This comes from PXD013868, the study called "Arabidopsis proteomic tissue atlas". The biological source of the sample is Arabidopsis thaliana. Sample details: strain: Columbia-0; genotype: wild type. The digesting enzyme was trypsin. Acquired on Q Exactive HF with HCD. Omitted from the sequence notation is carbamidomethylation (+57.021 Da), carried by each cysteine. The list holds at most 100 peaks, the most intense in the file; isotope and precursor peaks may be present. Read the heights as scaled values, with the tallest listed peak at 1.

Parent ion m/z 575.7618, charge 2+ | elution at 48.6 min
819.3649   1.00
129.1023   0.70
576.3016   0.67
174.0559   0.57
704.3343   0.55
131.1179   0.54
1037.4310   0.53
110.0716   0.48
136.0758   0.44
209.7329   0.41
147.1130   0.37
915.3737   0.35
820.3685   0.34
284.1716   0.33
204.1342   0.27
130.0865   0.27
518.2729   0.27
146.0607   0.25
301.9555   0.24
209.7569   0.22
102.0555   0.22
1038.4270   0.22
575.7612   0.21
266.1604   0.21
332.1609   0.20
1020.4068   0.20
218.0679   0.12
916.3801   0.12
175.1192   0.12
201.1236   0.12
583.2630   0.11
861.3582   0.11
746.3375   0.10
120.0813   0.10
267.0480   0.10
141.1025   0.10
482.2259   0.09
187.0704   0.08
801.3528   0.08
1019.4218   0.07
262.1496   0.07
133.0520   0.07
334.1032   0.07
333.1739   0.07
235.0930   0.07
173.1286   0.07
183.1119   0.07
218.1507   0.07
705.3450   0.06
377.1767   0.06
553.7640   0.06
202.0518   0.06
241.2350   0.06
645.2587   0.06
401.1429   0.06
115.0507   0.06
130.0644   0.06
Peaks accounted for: 819.3649 -> y(6), 704.3343 -> y(5), 820.3685 -> y(6) 13C, 102.0555 -> imm. E, 575.7612 -> p^2+, 332.1609 -> b(3), 175.1192 -> y(1), 201.1236 -> b(2), 801.3528 -> y(6)-H2O, 173.1286 -> a(2), 183.1119 -> b(2)-H2O
Ranking:
1) TVMDEERDR, probability 90%
Mods: none | Elemental formula: C44H75N15O19S | Calculated mass: 1149.5084 Da | Mass error: +0.5 ppm | Matched intensity: 24% | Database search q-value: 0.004 | Source protein: DUF1204 domain-containing protein (AN1_LOCUS23989, A0A654G609) | Position in protein: 464-472 | Measured neutral mass: 1149.509 Da | Order not shown by the fragments: T1-V2, E5-D8